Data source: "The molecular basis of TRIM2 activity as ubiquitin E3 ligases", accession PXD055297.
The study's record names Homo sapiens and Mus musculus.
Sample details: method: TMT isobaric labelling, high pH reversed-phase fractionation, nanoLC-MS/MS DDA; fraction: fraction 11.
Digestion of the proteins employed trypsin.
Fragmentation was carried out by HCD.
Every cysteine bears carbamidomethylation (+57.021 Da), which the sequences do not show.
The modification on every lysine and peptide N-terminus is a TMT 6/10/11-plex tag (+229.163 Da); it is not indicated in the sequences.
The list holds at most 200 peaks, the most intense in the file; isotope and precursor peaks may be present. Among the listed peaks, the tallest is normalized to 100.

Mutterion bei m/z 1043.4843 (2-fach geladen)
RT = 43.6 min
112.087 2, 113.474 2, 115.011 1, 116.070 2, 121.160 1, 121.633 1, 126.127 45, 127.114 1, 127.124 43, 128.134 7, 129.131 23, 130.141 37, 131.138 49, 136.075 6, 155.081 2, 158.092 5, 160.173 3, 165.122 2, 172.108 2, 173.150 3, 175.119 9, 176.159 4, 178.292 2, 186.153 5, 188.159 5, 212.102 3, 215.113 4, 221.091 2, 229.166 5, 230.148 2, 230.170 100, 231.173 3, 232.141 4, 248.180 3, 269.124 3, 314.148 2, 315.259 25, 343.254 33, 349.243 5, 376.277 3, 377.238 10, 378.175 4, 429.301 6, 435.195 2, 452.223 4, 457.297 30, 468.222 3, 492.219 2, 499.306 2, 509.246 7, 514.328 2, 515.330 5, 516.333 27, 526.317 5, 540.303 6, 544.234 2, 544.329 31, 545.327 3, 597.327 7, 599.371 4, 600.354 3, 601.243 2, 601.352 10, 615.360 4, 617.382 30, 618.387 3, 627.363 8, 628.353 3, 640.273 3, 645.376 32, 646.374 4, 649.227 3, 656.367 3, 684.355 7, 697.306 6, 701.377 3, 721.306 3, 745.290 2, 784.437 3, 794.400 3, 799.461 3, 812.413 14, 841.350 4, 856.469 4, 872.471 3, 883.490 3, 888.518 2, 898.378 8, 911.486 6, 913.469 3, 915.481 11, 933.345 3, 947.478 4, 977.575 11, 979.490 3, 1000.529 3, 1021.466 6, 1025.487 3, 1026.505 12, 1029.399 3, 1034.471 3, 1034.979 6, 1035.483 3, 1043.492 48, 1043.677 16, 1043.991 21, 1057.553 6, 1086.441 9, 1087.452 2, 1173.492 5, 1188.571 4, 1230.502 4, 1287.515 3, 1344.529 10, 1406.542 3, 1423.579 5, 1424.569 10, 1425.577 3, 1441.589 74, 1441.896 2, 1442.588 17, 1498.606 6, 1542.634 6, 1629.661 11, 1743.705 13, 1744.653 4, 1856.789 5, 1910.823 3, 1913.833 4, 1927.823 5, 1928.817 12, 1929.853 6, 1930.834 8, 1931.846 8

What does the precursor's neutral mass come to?
Taking the proton mass 1.00728 off the m/z and then multiplying by 2 gives 2084.954 Da.

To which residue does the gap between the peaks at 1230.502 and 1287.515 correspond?
Gap of 57.013 observed, consistent with residue mass 57.021 for glycine (G).

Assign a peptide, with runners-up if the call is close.
1. LNSTPGGGSGMGGSGMGGYGR (0.99)

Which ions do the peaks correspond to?
y1 175.12, y2 232.14, y4 452.22, y5 509.25, y6 640.27, y7 697.31, y9 841.35, y10 898.38, y12 1086.44, y13 1173.49, y14 1230.50, y15 1287.52, y16 1344.53, y17 1441.59, y17++ 721.31, y18 1542.63, y19 1629.66, y20 1743.71, b1 343.25, b2 457.30, b3 544.33, b4 645.38, b6 799.46, b7 856.47, b9 1000.53, b10 1057.55, b11 1188.57, y1-NH3 158.09, y2-NH3 215.11, y3-NH3 378.18, y4-NH3 435.20, y5-NH3 492.22, y17-H2O 1423.58, y17-NH3 1424.57, b3-H2O 526.32, b4-H2O 627.36, b4-NH3 628.35, a1 315.26, a2 429.30, a3 516.33, a4 617.38, precursor-H2O++ 1034.47, precursor-NH3++ 1034.98, int PG 155.08, int PGG 212.10, int GY 221.09, int PGGG 269.12, immonium R-NH3 112.09, immonium Y 136.08, whole tag 230.17, reporter 126.13, reporter 127.12, reporter 128.13, reporter 129.13, reporter 130.14, reporter 131.14, whole tag iso1 231.17, b3 iso1 545.33, a4 iso1 618.39, b4 iso1 646.37, precursor-NH3++ iso1 1035.48, y12 iso1 1087.45, y17-NH3 iso1 1425.58, y17 iso1 1442.59

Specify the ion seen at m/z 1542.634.
You are looking at y18 at m/z 1542.634, which corresponds to the last 18 residues (TPGGGSGMGGSGMGGYGR), charge 1+.

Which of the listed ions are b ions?
b1, b2, b3, b4, b6, b7, b9, b10 and b11.